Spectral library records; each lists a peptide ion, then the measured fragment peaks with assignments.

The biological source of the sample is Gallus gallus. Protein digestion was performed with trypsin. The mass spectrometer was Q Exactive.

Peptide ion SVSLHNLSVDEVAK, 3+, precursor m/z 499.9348
102.054	42	immonium E
104.053	45	?
110.072	402	immonium H
113.072	36	?
114.092	101	?
120.080	187	?
122.024	20	?
129.100	230	?
130.082	116	?
136.076	102	?
138.066	25	?
141.085	37	?
143.107	34	?
147.113	199	y1
155.107	37	?
157.129	64	?
159.111	999	y3++
173.123	112	?
175.119	87	?
183.122	82	?
185.145	196	?
187.117	237	?
195.095	25	?
199.179	489	?
201.108	97	?
204.135	15	?
215.126	44	?
218.150	124	y2
223.127	27	?
227.171	230	?
237.134	17	?
242.150	21	?
245.097	76	?
252.110	64	?
261.156	109	?
269.078	21	?
272.172	29	?
278.136	17	?
282.170	32	?
300.161	72	?
314.172	86	?
317.218	54	y3
320.172	74	int. SLH-H2O
338.183	100	int. SLH
347.190	27	?
360.224	81	?
365.193	34	y7-H2O++
399.221	45	?
413.233	86	?
416.263	37	?
446.260	50	y4
452.226	85	int. SLHN
459.291	53	?
556.291	186	y10++
561.289	60	y5
571.303	24	?
588.326	113	?
638.329	23	b6
642.341	34	y6-H2O
652.341	30	?
656.349	80	y12++
659.372	189	?
701.408	53	?
747.387	90	y7
755.425	32	?
772.457	420	?
788.423	195	?
795.374	39	?
860.472	56	y8
885.540	41	?
974.516	117	y9
995.480	50	?
1014.530	44	?
Chance of being right: 0.99

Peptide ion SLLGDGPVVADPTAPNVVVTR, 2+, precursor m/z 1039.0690
101.071	32	?
110.072	20	?
115.087	23	?
120.081	60	?
126.055	39	?
129.102	36	?
136.076	46	?
138.055	96	?
147.112	36	?
153.065	18	?
155.081	19	int. GP
159.092	19	?
169.128	74	?
171.112	16	int. LG
173.128	61	a2
175.119	80	y1
183.149	14	?
186.076	38	?
195.076	34	?
197.128	73	int. PV
201.123	99	b2
204.087	91	?
212.103	23	int. PN
216.097	54	?
219.081	20	?
244.164	72	?
247.075	16	?
249.143	20	?
254.150	17	int. GPV
276.166	45	y2
286.090	30	?
294.146	19	?
296.196	57	b3-H2O
314.208	25	b3
318.109	28	?
323.173	17	?
327.134	22	?
329.184	16	?
335.208	18	?
341.181	31	?
343.161	27	int. LGDG
345.156	27	?
353.219	23	b4-H2O
363.179	40	?
367.235	19	int. PVVA
369.176	33	int. DGPV
375.234	45	y3
398.204	40	?
408.185	21	?
426.197	52	?
461.180	33	?
468.246	40	b5-H2O
470.167	61	?
474.303	35	y4
482.262	60	int. PVVAD
488.180	57	?
525.268	60	b6-H2O
539.262	68	?
563.313	64	?
601.263	45	?
691.342	30	?
739.396	42	b8
784.466	215	y7
855.499	52	y8
918.955	105	?
1053.604	999	y10
1125.609	109	?
1168.634	218	y11
1239.668	471	y12
1338.737	218	y13
1356.606	99	?
1534.846	97	y15
1591.857	44	?
Chance of being right: 0.99